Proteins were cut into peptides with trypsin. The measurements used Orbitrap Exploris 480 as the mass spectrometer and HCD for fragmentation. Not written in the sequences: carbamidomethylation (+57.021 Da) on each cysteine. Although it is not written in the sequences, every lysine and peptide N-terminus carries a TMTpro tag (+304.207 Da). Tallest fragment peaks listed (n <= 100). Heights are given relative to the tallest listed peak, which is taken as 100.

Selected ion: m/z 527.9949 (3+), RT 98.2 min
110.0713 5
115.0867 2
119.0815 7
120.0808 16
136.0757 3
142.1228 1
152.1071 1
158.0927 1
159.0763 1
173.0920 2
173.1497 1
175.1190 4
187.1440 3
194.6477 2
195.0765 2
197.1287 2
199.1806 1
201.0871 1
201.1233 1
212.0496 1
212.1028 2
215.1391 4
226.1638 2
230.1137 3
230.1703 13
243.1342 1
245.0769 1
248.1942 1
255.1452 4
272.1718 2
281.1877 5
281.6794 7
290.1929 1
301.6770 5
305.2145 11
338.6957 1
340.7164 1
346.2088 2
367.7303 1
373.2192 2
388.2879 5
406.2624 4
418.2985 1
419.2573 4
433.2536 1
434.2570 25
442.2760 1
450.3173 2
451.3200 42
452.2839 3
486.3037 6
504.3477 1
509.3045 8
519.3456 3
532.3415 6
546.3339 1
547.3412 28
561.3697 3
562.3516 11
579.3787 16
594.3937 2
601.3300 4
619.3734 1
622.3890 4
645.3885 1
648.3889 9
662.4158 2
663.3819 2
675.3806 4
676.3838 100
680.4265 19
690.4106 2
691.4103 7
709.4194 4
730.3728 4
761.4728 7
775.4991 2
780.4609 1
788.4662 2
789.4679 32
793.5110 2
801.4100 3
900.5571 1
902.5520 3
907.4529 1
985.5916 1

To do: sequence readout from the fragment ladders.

The neutral mass is 1580.963 Da for the 3+ precursor at m/z 527.9949.

The y-ion series, read from the C-terminus, with a start of 19.018 (water plus a proton):
y1 451.3200: +432.3022 = K(+304.21)
y2 579.3787: +128.0587 = Q
y3 680.4265: +101.0478 = T
y4 793.5110: +113.0845 = L/I
Gap from the last y ion to MH+: 788.46 = an unread stretch

Stepping through the b ions from the N-terminus, beginning from a proton (1.007):
b1 434.2570: +433.2497 = E with the terminal +304.21
b2 547.3412: +113.0842 = L/I
b3 676.3838: +129.0426 = E
b4 789.4679: +113.0841 = L/I
b5 902.5520: +113.0841 = L/I
Delta (MH+ - H2O - last b): 661.41 = an unread stretch

Match: EIEILTQK, calculated mass 1580.963 Da. Note that the steps do not separate L from I.

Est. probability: 99%
Fragment annotation:
187.1440 → internal LT-CO
197.1287 → internal LT-H2O
212.1028 → internal TQ-H2O
215.1391 → internal LT
226.1638 → y1 2+
230.1137 → internal TQ
243.1342 → internal IE
281.6794 → y2-NH3 2+
290.1929 → y2 2+
305.2145 → whole tag
340.7164 → y3 2+
406.2624 → a1
434.2570 → b1
451.3200 → y1
519.3456 → a2
547.3412 → b2
561.3697 → y2-H2O
562.3516 → y2-NH3
579.3787 → y2
648.3889 → a3
662.4158 → y3-H2O
676.3838 → b3
680.4265 → y3
761.4728 → a4
775.4991 → y4-H2O
789.4679 → b4
793.5110 → y4
902.5520 → b5
985.5916 → b6-H2O
Probable co-eluting peptide: FGLSAAEDITPR [z=3] - y1 175.1190, y2 272.1718, y3 373.2192, y4 486.3037, b2 509.3045, y5 601.3300, b3 622.3890, b4 709.4194, y6 730.3728, b5 780.4609, y7 801.4100